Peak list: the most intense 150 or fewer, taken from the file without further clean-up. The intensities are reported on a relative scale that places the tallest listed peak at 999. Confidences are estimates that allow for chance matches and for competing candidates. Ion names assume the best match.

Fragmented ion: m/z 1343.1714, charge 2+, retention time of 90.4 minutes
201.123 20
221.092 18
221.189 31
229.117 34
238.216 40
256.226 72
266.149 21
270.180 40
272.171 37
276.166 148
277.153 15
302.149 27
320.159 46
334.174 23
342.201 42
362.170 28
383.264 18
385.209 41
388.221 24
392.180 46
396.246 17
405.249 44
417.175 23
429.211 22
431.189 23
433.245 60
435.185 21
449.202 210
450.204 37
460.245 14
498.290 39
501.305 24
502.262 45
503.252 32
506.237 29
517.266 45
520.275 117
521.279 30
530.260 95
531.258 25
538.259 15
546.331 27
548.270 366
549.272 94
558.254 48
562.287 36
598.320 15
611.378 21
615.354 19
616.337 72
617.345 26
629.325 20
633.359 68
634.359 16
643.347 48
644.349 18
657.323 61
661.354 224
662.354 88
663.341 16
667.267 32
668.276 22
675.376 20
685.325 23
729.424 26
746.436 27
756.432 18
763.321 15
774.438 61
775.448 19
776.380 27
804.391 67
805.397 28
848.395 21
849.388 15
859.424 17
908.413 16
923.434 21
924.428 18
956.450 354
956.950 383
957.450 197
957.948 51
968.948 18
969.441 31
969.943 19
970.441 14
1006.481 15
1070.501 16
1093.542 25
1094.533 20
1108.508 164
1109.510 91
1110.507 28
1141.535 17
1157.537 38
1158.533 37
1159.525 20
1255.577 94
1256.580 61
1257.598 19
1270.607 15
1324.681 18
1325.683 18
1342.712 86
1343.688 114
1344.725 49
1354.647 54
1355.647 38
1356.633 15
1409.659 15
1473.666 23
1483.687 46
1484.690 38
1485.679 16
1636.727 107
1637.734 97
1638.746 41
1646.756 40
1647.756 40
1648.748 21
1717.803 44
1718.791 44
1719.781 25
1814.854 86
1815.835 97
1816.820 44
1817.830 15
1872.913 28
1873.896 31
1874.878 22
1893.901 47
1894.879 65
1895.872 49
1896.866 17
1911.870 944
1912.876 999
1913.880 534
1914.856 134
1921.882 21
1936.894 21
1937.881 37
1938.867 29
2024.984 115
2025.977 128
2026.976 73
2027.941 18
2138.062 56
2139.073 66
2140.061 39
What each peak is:
276.17: y(2) +TR
538.26: y(4) +FD
685.33: y(5) +F
848.40: y(6) +Y
1108.51: y(8) +PY
1255.58: y(9) +F
1354.65: y(10) +V
1483.69: y(11) +E
1646.76: y(12) +Y
1717.80: y(13) +A
1814.85: y(14) +P
1911.87: y(15) +P
956.45: y(15)++
2024.98: y(16) +L
2138.06: y(17) +I
229.12: b(2) +DL
392.18: b(3) +Y
449.20: b(4) +G
548.27: b(5) +V
661.35: b(6) +I
774.44: b(7) +L
1893.90: y(15)-H2O
1894.88: y(15)-NH3
431.19: b(4)-H2O
530.26: b(5)-H2O
643.35: b(6)-H2O
756.43: b(7)-H2O
201.12: a(2)
520.28: a(5)
633.36: a(6)
221.09: int. YG
266.15: int. PPA
270.18: int. GVI
277.15: int. LY
320.16: int. YGV
334.17: int. LYG
383.26: int. GVIL
429.21: int. PPAY
433.25: int. LYGV
558.25: int. PPAYE
657.32: int. PPAYEV
450.20: b(4) M+1
521.28: a(5) M+1
531.26: b(5)-H2O M+1
549.27: b(5) M+1
634.36: a(6) M+1
644.35: b(6)-H2O M+1
662.35: b(6) M+1
775.45: b(7) M+1
956.95: y(15)++ M+1
957.45: y(15)++ M+2
957.95: y(15)++ M+3
1109.51: y(8) M+1
1110.51: y(8) M+2
1256.58: y(9) M+1
1355.65: y(10) M+1
1484.69: y(11) M+1
1647.76: y(12) M+1
1648.75: y(12) M+2
1895.87: y(15)-NH3 M+1
1896.87: y(15)-NH3 M+2
1912.88: y(15) M+1
1913.88: y(15) M+2
2025.98: y(16) M+1
2026.98: y(16) M+2
2139.07: y(17) M+1
2140.06: y(17) M+2
Proposed peptide: DLYGVILPPAYEVFPYYFFDTR, probability 99%
Modifications: none
Error: +3.0 ppm
Explained intensity: 72%
Bond coverage: 17 of 21
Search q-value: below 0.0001
Precursor neutral mass: 2684.328 Da
Stretches of unproven order: D1-L2, P15-Y16, F19-D20, T21-R22
Probably co-isolated: FSNDLGEIEDFSWDSM(+15.99)SLPGFYSDISFFNGVSM(+15.99)PR/3 at m/z 1342.59, with y(2) 272.17, y(4) 506.24, b(7) 763.32, y(8) 923.43, y(9) 1070.50, y(10) 1157.54, y(17) 1936.89

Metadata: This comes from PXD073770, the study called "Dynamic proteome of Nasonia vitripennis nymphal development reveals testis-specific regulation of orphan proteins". The sample comes from Nasonia vitripennis. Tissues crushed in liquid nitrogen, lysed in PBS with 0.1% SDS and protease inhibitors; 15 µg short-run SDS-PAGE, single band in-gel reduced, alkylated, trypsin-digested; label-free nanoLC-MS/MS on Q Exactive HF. Proteins were proteolysed with trypsin. Instrument | Q Exactive HF.